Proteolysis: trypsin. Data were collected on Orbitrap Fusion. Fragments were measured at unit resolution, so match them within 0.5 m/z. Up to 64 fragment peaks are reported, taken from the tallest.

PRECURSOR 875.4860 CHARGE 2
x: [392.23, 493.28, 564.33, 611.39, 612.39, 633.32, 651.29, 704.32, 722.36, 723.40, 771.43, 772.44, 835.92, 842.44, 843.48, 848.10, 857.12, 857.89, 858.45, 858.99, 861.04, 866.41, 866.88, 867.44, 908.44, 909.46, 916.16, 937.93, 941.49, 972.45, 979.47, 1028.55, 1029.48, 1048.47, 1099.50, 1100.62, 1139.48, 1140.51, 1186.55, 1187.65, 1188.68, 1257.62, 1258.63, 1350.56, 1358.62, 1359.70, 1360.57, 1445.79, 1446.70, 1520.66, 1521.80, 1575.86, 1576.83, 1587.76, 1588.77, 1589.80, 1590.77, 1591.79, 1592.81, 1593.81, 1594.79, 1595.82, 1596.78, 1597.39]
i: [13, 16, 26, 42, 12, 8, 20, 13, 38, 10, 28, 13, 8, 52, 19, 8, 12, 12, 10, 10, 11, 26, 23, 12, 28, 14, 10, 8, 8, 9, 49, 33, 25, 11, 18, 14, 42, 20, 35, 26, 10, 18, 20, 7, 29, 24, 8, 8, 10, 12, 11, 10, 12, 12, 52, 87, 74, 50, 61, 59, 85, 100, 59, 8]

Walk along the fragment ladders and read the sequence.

The uncharged mass of the precursor at m/z 875.4860 (2+) is 1748.957 Da.

y ladder, starting at 19.018 for water plus a proton, read from the C-terminus:
y? 611.39: +592.37 = a gap that may be C(+57.02) + K(+304.21) (this step gives no order)
y? 771.43: +160.04 = C(+57.02)
y? 842.44: +71.01 = A
y? 1028.55: +186.11 = W
y? 1099.50: +70.95 = A
y? 1186.55: +87.05 = S
y? 1257.62: +71.07 = A
y? 1358.62: +101.00 = T
The last y ion falls 391.34 short of MH+, which corresponds to S with the terminal +304.21

In the b series, reading runs from the N-terminus and begins at a proton (1.007):
b1 392.23: +391.22 = S with the terminal +304.21
b2 493.28: +101.05 = T
b3 564.33: +71.05 = A
b4 651.29: +86.96 = S
b5 722.36: +71.07 = A
b6 908.44: +186.08 = W
b7 979.47: +71.03 = A
b8 1139.48: +160.01 = C(+57.02)
b? 1575.86: +436.38 = a gap of unknown composition
From the final b ion to the whole peptide (MH+ minus water): 156.09 = R

These steps get as far as [TMTpro]-STASAWAC[Carbamidomethyl][436.38 Da]R, leaving the gaps open.

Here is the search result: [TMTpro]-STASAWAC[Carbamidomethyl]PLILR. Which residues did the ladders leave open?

436.38: PLIL, 436.305 by calculation
Total: 1748.957 Da calculated, 1748.957 Da from the precursor.

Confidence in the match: firm, 99%
Fragment assignments:
392.23  b1
493.28  b2
564.33  b3
611.39  y5
612.39  y5 13C
633.32  b4-H2O
651.29  b4
704.32  b5-H2O
722.36  b5
723.40  b5 13C
771.43  y6
772.44  y6 13C
842.44  y7
843.48  y7 13C
866.41  prec-H2O 2+
908.44  b6
909.46  b6 13C
979.47  b7
1028.55  y8
1029.48  y8 13C
1099.50  y9
1100.62  y9 13C
1139.48  b8
1140.51  b8 13C
1186.55  y10
1187.65  y10 13C
1257.62  y11
1358.62  y12
1359.70  y12 13C
1575.86  b12
1576.83  b12 13C